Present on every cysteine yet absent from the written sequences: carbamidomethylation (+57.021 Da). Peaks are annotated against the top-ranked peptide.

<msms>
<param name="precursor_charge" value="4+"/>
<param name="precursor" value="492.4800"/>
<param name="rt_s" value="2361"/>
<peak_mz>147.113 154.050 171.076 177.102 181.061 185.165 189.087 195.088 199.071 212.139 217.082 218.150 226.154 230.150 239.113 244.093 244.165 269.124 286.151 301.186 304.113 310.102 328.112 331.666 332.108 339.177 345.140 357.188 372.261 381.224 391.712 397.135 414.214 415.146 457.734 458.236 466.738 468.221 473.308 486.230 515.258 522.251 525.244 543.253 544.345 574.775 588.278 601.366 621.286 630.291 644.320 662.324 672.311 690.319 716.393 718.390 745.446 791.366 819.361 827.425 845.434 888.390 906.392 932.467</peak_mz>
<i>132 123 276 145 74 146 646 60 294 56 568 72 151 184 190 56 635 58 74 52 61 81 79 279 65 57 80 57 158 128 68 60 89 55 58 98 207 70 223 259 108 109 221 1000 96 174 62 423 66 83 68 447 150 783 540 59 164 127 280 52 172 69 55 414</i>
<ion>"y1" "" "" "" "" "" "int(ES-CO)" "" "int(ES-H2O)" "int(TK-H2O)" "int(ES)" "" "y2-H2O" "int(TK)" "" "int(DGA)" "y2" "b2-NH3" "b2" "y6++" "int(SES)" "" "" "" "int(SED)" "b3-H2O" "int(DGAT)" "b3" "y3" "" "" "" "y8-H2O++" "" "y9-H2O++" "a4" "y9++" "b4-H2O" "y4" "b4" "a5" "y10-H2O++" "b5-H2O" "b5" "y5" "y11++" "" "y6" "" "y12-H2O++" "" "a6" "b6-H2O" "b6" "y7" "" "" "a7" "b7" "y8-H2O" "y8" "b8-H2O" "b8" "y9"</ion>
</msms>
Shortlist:
  ERAEGFESESEDGATKPK - 99%
Modifications: none | Calculated mass: 1965.8916 Da | Intensity explained: 81% | Cleavages seen: 16 of 17 | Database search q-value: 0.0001 | Species: Mus musculus | Precursor neutral mass: 1965.891 Da

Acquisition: The biological source of the sample is Mus musculus. Sample conditions: material: whole brain lysate immunoprecipitate; treatment: anti-Gαo IP, GTPγS; dose: 100 µM nucleotide; extract: gel plug in-gel tryptic digest. Digestion enzyme: trypsin. Instrument = Q Exactive Plus; fragmentation = HCD.